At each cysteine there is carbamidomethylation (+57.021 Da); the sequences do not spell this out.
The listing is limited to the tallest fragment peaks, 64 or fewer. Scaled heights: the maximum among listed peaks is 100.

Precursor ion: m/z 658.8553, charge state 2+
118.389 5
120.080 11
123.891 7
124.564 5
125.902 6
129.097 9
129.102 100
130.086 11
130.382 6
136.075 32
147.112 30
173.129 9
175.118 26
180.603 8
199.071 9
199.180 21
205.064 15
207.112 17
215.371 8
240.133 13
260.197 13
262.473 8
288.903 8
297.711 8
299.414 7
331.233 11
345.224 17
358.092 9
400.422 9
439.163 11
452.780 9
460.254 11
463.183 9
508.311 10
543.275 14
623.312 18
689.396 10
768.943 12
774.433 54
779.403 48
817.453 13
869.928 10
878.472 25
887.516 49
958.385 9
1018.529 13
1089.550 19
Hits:
1) DGEKISIQDAIK | firm
PTMs: none | Calculated mass: 1315.6983 Da | Matched intensity: 37% | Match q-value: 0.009 | Protein: N-acetylmuramoyl-L-alanine amidase (Fjoh_4585, A5FB32) | Position in protein: 362-373 | Stretches of unproven order: D1-E3, S6-D9
Ion assignments:
147.112: y1
260.197: y2
331.233: y3
774.433: y7
887.516: y8
508.311: y9²⁺
543.275: b5
129.102: y1-H2O
130.086: y1-NH3

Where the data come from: Organism(s): Flavobacterium johnsoniae UW101. Conditions of this sample: strain: UW101; extract: SDS-PAGE gel bands, trypsin digest. Peptides were produced with trypsin as the protease. MS used: Orbitrap Fusion Lumos.